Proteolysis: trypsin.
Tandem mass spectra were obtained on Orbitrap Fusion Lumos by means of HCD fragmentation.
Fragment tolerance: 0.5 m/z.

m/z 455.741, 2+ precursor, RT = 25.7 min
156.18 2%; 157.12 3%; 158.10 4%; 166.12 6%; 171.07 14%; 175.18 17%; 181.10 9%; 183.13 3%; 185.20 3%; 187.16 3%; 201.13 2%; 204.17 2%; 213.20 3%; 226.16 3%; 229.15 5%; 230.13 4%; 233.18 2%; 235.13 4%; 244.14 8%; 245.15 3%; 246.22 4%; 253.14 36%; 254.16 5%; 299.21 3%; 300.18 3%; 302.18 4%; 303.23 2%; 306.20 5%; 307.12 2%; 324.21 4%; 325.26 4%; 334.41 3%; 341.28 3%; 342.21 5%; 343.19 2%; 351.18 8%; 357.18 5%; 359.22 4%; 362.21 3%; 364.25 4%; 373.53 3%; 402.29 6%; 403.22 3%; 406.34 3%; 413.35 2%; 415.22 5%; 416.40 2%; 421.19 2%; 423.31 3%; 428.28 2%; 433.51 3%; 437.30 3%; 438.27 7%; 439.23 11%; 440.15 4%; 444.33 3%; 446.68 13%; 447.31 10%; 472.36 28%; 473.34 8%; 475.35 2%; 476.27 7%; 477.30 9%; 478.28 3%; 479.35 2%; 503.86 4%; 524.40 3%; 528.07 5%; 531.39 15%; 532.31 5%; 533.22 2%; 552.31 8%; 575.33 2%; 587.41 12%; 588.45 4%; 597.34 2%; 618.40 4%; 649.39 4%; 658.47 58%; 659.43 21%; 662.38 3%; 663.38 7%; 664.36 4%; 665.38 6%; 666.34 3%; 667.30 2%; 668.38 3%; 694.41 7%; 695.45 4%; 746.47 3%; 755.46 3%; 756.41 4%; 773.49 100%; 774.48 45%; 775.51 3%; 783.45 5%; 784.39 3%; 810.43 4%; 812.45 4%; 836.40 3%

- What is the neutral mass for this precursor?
  Using (m/z − 1.00728) × 2, the mass is 909.467 Da.

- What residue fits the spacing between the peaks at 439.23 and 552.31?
  The spacing comes out at 113.08. That corresponds to leucine or isoleucine (L/I), residue mass 113.08.

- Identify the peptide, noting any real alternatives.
  1. HDADLLAR (secure, 99%)

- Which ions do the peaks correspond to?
  175.18 y1, 229.15 y2-NH3, 235.13 b2-H2O, 246.22 y2, 253.14 b2, 306.20 b3-H2O, 324.21 b3, 341.28 y3-H2O, 359.22 y3, 421.19 b4-H2O, 439.23 b4, 440.15 b4 isotope, 446.68 precursor-H2O++, 472.36 y4, 473.34 y4 isotope, 552.31 b5, 587.41 y5, 588.45 y5 isotope, 658.47 y6, 659.43 y6 isotope, 665.38 b6, 755.46 y7-H2O, 756.41 y7-NH3, 773.49 y7, 774.48 y7 isotope

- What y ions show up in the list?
  y1, y2, y3, y4, y5, y6 and y7.

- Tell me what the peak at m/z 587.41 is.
  Identity of m/z 587.41: y5 - the last 5 residues (DLLAR), charge 1+.

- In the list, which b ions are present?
  b2, b3, b4, b5 and b6.

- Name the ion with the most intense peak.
  The annotation at m/z 773.49 is y7, which stands for the last 7 residues (DADLLAR), charge 1+.